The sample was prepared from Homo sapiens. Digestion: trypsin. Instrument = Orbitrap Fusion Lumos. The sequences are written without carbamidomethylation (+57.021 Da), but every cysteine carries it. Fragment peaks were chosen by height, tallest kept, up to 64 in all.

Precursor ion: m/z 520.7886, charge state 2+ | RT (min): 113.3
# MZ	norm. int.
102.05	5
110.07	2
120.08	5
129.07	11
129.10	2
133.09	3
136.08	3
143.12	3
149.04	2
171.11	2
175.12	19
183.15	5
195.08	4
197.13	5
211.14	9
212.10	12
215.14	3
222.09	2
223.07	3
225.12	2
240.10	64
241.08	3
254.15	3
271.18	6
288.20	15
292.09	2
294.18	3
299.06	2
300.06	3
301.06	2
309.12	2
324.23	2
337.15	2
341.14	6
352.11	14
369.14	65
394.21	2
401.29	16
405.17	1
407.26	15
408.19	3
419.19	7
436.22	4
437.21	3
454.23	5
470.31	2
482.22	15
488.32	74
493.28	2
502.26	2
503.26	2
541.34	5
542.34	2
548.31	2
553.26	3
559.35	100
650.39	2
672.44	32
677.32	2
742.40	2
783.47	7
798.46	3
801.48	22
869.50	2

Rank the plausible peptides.
[-17.0265]-QQELASLLR (confident)

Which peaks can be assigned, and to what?
175.12 y1 | 288.20 y2 | 401.29 y3 | 488.32 y4 | 559.35 y5 | 672.44 y6 | 801.48 y7 | 240.10 b2 | 369.14 b3 | 482.22 b4 | 553.26 b5 | 271.18 y2-NH3 | 470.31 y4-H2O | 541.34 y5-H2O | 783.47 y7-H2O | 222.09 b2-H2O | 223.07 b2-NH3 | 352.11 b3-NH3 | 212.10 a2 | 341.14 a3 | 454.23 a4 | 102.05 Imm-E

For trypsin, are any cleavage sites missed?
It has none.

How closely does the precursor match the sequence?
By calculation the m/z is 520.7904, which means an error of -3.4 ppm.

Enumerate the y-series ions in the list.
y1, y2, y3, y4, y5, y6 and y7.